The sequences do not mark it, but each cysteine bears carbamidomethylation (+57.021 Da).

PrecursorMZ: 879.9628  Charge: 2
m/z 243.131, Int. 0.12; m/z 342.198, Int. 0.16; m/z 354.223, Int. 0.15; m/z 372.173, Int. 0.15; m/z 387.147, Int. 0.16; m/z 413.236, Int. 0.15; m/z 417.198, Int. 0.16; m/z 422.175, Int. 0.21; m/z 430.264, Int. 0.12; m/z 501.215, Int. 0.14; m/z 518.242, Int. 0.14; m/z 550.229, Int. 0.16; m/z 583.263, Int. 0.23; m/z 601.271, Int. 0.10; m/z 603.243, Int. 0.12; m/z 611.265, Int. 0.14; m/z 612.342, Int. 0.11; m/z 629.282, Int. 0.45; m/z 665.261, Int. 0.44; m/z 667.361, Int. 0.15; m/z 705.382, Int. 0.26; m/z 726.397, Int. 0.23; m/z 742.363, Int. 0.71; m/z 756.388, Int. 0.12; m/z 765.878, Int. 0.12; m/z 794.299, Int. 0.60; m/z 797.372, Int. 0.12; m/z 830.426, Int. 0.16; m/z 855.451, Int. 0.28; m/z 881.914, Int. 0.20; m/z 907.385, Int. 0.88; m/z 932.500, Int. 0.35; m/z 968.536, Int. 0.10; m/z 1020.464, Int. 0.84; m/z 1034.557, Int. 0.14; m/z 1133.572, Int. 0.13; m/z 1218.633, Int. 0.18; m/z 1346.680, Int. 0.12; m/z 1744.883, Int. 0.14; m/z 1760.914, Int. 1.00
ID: VLEAQANTGGIIDTATGK (0.90)
Modified residues: none | Molecular formula: C74H127N21O28 | Precursor mass error: -2.8 ppm | Intensity explained: 14% | Backbone bonds with an ion: 7 of 17 | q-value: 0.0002 | Species: Homo sapiens | Measured neutral mass: 1757.911 Da | Order not shown by the fragments: L2-E3, N7-T8, G9-I11, I12-K18
Peak annotations:
342.198: b(3)
413.236: b(4)
612.342: b(6)
705.382: y(7)
830.426: y(17)(2+)
932.500: y(10)
1218.633: y(13)
1346.680: y(14)

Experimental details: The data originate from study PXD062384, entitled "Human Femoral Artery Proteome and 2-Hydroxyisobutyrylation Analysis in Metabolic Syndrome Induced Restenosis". Sample from Homo sapiens. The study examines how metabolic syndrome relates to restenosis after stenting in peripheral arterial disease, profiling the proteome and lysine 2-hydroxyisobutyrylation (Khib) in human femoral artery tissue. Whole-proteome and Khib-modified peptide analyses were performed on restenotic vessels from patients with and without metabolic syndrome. Digest: trypsin. Recorded on timsTOF Pro. Peaks come from MaxQuant's processed lists, in which most multiply charged fragments are given as 1+.